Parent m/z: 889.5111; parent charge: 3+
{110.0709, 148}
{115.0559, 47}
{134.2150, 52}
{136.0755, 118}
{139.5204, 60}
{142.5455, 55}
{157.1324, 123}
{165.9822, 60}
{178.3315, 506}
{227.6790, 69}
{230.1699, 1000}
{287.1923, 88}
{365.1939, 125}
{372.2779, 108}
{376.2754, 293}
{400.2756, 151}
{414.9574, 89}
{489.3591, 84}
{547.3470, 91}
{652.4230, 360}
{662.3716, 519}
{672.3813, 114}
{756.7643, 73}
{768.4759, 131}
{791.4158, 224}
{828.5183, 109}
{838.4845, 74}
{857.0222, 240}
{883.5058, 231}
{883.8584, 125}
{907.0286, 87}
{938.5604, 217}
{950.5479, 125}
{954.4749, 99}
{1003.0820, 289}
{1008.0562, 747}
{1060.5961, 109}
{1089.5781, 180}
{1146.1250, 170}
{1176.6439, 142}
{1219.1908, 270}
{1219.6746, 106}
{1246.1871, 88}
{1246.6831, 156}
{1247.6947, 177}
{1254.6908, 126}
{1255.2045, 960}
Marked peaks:
| m/z | ion |
|---|---|
| 376.2754 | y1 +K[+229.1629] |
| 489.3591 | y2 +I |
| 652.4230 | y3 +Y |
| 828.5183 | y8^2 |
| 857.0222 | y9^2 +G |
| 938.5604 | y10^2 +Y |
| 1003.0820 | y11^2 +E |
| 1060.5961 | y12^2 +D |
| 287.1923 | b1 +[+229.1629]-G |
| 400.2756 | b2 +L |
| 547.3470 | b3 +F |
| 662.3716 | b4 +D |
| 791.4158 | b5 +E |
| 954.4749 | b6 +Y |
| 907.0286 | b10^2 |
| 950.5479 | b11^2 +S |
| 1008.0562 | b12^2 +D |
| 1089.5781 | b13^2 +Y |
| 1146.1250 | b14^2 +I |
| 372.2779 | a2 |
| 883.5058 | precursor-H2O^3 |
| 136.0755 | imm Y |
| 230.1699 | tag ion |
Candidates:
1) [+229.1629]-GLFDEYGSK[+229.1629]K[+229.1629]SDYIK[+229.1629]	0.99
Calculated mass: 2665.5138 Da
Backbone bonds with an ion: 12 of 14
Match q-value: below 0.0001
Stretches of unproven order: S8-K10

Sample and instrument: Species: Homo sapiens. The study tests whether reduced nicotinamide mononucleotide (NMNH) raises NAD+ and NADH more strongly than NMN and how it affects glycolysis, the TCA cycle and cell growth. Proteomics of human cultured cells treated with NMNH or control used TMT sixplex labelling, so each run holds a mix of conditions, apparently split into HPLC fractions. The protease used was trypsin. Fragmentation was carried out by HCD, with Orbitrap Fusion Lumos as the instrument.